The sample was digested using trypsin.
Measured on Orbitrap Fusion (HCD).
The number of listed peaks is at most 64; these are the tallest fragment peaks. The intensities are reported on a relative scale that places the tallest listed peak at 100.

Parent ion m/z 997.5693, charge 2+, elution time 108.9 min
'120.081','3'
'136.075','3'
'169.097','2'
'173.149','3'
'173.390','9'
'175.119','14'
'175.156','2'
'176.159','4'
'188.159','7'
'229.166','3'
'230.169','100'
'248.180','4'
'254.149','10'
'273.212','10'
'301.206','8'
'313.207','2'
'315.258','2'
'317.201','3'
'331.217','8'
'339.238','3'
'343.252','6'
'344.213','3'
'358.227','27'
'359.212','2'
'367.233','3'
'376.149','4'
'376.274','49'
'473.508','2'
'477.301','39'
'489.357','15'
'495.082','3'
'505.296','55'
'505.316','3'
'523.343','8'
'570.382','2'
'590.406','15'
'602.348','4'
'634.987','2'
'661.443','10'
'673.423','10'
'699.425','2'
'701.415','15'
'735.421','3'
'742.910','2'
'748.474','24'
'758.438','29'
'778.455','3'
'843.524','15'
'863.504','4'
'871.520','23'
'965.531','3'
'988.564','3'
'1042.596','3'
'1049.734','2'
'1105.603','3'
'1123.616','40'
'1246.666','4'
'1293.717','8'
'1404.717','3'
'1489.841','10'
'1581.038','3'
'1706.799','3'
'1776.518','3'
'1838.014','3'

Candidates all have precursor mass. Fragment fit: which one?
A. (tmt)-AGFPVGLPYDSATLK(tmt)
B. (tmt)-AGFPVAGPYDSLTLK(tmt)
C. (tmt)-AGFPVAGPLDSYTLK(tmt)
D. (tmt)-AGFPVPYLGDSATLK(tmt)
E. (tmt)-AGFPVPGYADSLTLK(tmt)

Option A. Totals of matched b and y ions: 17 for A, 11 for B, 11 for C, 15 for D and 11 for E.

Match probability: 99%
Fragment ions: {"imm(F)": 120.08, "imm(Y)": 136.08, "cleaved tag": 230.17, "int. PVG": 254.15, "a1": 273.21, "b1": 301.21, "b2": 358.23, "int. PVGL": 367.23, "int. PYD": 376.15, "y1": 376.27, "a3": 477.30, "y2": 489.36, "b3": 505.30, "y3": 590.41, "b4": 602.35, "y4": 661.44, "a5": 673.42, "b5": 701.42, "y5": 748.47, "b6": 758.44, "a7": 843.52, "y6": 863.50, "b7": 871.52, "precursor-H2O 2+": 988.56, "y8-H2O": 1105.60, "y8": 1123.62, "b10": 1246.67, "y10": 1293.72, "y12": 1489.84}